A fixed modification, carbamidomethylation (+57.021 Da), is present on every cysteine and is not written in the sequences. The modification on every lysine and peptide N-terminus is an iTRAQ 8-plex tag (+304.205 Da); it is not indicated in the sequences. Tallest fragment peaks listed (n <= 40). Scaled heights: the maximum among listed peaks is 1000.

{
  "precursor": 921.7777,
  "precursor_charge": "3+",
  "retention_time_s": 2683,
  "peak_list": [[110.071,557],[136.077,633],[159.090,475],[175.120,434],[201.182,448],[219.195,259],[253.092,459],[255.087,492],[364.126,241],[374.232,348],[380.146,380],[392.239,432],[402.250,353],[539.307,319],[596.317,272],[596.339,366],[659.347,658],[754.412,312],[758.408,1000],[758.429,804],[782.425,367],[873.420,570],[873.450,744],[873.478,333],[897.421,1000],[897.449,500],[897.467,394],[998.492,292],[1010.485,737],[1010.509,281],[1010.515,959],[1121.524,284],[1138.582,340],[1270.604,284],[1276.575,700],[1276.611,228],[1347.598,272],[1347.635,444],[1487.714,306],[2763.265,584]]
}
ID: SFGWDTYDAFMQHDVQELNR
How sure: confident
Lower-ranked matches: none close
Chemical formula: C116[13C]7H175N32[15N]O38S
Mass error: +14.9 ppm
Measured neutral mass: 2762.311 Da
Stretches of unproven order: Y7-D8, F10-M11, Q16-E17, L18-N19
Identified fragments: 175.120 is y1+, 402.250 is y3+, 659.347 is y5+, 758.408 is y6+, 873.450 is y7+, 1010.509 is y8+, 1138.582 is y9+, 1487.714 is y12+, 392.239 is b1+, 539.307 is b2+, 596.339 is b3+, 782.425 is b4+, 897.449 is b5+, 998.492 is b6+, 1276.575 is b8+, 1347.598 is b9+, 1121.524 is y9-NH3+, 253.092 is HD internal, 380.146 is DTY internal, 110.071 is imm(H), 136.077 is imm(Y), 159.090 is imm(W)

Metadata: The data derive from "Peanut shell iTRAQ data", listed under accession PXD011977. The sample originates from Arachis hypogaea. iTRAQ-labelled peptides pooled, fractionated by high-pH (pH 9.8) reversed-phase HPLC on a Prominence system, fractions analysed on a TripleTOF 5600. Recorded for this sample: run type: fraction series; material: shell; extract: high-pH reversed-phase peptide fraction; itraq channels: mixed treatment conditions. Enzyme: trypsin. MS/MS acquired on TripleTOF 5600.